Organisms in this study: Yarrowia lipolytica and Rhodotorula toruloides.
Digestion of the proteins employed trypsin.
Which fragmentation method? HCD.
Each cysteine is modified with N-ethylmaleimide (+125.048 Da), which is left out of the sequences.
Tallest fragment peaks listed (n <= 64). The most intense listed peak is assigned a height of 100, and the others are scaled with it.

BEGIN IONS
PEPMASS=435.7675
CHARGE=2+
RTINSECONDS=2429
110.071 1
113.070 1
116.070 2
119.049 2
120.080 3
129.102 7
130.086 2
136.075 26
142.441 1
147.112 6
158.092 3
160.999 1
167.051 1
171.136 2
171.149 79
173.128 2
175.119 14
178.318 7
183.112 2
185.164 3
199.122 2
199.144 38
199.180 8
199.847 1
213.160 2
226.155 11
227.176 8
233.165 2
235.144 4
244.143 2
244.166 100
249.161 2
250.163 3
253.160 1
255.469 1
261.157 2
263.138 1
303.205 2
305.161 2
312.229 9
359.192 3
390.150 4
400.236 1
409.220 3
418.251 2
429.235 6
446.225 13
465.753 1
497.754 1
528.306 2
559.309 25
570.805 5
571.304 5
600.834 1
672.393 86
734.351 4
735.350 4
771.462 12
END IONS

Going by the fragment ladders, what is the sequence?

Precursor m/z 435.7675 at 2+ works out to 869.520 Da neutral mass.

From a start of water plus a proton (19.018), the y ions read from the C-terminal end:
y1 147.112: +128.094 = K
y2 244.166: +97.054 = P
y3 359.192: +115.026 = D
y4 446.225: +87.033 = S
y5 559.309: +113.084 = L/I
y6 672.393: +113.084 = L/I
y7 771.462: +99.069 = V
Gap between the last y ion and the whole peptide (MH+): 99.07 = V

b-ion series, N-terminus onward, starting at 1.007 (a proton):
b2 199.144: +198.137 = possibly V + V
b3 312.229: +113.085 = L/I

matched_peptide = VVILSDPK; calculated_mass = 869.522 Da. These steps cannot tell L from I.

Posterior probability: 0.99
Ion assignments: y2 at 244.166, y6 at 672.393, a2 at 171.149, b2 at 199.144, y5 at 559.309, y4 at 446.225, y7 at 771.462, y2-H2O at 226.155, b3 at 312.229, internal IL at 227.176, internal IL-CO at 199.180, y1-H2O at 129.102, internal ILSD at 429.235, y1 at 147.112, y3 at 359.192, internal VI-CO at 185.164, internal VI at 213.160, y1-NH3 at 130.086